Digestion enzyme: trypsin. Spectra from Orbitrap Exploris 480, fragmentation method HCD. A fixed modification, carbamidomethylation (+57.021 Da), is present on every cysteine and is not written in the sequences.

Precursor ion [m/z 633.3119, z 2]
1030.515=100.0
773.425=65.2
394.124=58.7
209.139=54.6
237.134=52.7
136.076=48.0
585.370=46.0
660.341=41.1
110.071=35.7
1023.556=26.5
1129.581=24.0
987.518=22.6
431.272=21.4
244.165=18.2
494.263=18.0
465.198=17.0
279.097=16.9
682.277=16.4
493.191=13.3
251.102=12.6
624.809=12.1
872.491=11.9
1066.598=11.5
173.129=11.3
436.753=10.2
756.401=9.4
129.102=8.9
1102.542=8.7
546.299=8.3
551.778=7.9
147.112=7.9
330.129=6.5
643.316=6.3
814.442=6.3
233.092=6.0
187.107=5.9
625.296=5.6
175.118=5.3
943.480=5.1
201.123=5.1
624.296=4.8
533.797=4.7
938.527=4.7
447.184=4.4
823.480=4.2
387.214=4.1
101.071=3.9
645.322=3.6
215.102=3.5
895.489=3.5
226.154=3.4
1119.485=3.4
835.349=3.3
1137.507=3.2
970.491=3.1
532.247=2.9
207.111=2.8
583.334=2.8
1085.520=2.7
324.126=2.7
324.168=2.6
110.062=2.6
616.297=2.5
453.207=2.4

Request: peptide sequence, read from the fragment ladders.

The precursor ion at m/z 633.3119 carries charge 2+, so its neutral mass is 1264.609 Da.

The y ladder begins at 19.018 (water plus a proton) and is read from the C-terminus:
y1 147.112: +128.094 = K
y3 431.272: +284.160 = a gap (could be Q + R, in either order)
y4 546.299: +115.027 = D
y5 660.341: +114.042 = N
y6 773.425: +113.084 = L/I
y7 872.491: +99.066 = V
y8 987.518: +115.027 = D
y9 1102.542: +115.024 = D
Last y ion to MH+: 163.07 = Y

The b ladder begins at 1.007 (a proton) and is read from the N-terminus:
b2 279.097: +278.090 = a gap (could be D + Y, or F + M, or M + M(+15.99), in either order)
b3 394.124: +115.027 = D
b4 493.191: +99.067 = V
b ion 835.349: +342.158 = a gap, not read here
Taking water and the last b ion from MH+ leaves 412.26 = a gap, not read here

So far the sequence reads YDDVLND<284.160>K, with masses in place of the unread parts. L = Leu or Ile.

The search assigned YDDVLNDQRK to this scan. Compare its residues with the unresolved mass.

QR weighs 284.160, for the gap of 284.160.
The whole peptide comes to 1264.605 Da, against 1264.609 measured.

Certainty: near certain, 99%
Marked peaks: immonium Q at 101.071; y1-H2O at 129.102; immonium Y at 136.076; y1 at 147.112; internal DV-CO at 187.107; internal DV at 215.102; a2 at 251.102; b2 at 279.097; internal DDV at 330.129; y6(2+) at 387.214; b3 at 394.124; y3 at 431.272; y7(2+) at 436.753; a4 at 465.198; b4 at 493.191; y8(2+) at 494.263; y4 at 546.299; y9(2+) at 551.778; parent-H2O(2+) at 624.296; y5-NH3 at 643.316; y5 at 660.341; y6-NH3 at 756.401; y6 at 773.425; b7 at 835.349; y7 at 872.491; y8-NH3 at 970.491; y8 at 987.518; y9-NH3 at 1085.520; y9 at 1102.542
Further peaks fit a co-eluting peptide: HVSENDPTVLR [z=2] - y1 at 175.118; b2 at 237.134; b3 at 324.168; b4 at 453.207; y5 at 585.370; b6 at 682.277; y7 at 814.442; y8 at 943.480; y9 at 1030.515; y10 at 1129.581